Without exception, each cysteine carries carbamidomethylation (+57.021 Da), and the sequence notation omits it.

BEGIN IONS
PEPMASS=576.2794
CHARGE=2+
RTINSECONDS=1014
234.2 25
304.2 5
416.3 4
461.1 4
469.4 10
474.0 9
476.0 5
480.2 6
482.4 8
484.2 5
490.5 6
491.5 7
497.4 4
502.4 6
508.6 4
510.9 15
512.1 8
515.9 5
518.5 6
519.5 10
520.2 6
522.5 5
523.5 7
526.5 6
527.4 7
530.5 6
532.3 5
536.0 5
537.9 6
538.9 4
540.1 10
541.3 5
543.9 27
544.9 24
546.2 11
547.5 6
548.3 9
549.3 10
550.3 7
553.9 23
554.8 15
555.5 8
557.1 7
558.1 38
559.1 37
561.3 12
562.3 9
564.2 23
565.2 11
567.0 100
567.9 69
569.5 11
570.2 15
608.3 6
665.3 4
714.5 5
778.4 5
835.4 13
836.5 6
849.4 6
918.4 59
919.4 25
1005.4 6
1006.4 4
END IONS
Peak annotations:
- y2, 234.2
- y4, 480.2
- y10++, 510.9
- precursor-H2O++, 567.0
- y5, 608.3
- y7, 778.4
- y8, 835.4
- y8 M+1, 836.5
- b9, 918.4
- b9 M+1, 919.4
- b10, 1005.4
- b10 M+1, 1006.4
First choice: MGQGGIKMDSK
Confidence in the match: 0.99
Other contenders: -
Modifications: none; Elemental formula: C46H82N14O16S2; Mass error: -2.8 ppm; Specificity: one end was not made by the enzyme

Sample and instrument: Experimental condition: run type: standard; material: synthetic tryptic peptide pool. Data were collected with CID fragmentation on Orbitrap Fusion ETD. Fragment m/z values are accurate only to about 0.5. Source: synthetic peptides.